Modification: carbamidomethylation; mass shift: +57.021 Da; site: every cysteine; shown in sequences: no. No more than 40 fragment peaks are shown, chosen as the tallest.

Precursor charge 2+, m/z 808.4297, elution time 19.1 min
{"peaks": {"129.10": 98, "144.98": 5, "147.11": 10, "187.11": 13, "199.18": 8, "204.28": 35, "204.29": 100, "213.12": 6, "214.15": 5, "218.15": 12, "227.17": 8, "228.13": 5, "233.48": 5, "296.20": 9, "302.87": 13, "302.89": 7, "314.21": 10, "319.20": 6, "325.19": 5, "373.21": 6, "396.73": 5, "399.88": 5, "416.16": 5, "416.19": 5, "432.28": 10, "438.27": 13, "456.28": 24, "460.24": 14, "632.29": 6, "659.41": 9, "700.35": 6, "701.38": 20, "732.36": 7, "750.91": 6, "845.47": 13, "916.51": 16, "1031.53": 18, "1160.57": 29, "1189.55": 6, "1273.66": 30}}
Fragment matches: 129.10: y1-H2O, 147.11: y1, 187.11: a2, 218.15: y2, 319.20: y3, 325.19: b3-H2O, 432.28: y4, 438.27: b4-H2O, 456.28: b4, 659.41: y6, 700.35: b6, 701.38: y13 2+, 750.91: y14 2+, 845.47: y8, 916.51: y9, 1031.53: y10, 1160.57: y11, 1273.66: y12
Sequences that fit:
  DVKLEDAGEVQLTAK | confident, 99%
Modified residues: none
Chemical formula: C69H118N18O26
Theoretical neutral mass: 1614.8465 Da
Precursor error: -1.0 ppm
Intensity explained: 55%
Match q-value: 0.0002
From protein: Titin (Ttn, A2ASS6)
Protein positions: 14045-14059
Taxon: Mus musculus
Measured neutral mass: 1614.845 Da

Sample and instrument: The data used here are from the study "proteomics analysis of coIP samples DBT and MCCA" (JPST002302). The sample was prepared from Mus musculus. Recorded for this sample: genotype: wild type; treatment: anti-MCCA antibody pull-down. Proteins were proteolysed with trypsin. Instrument used: Q Exactive. Fragmentation used: HCD.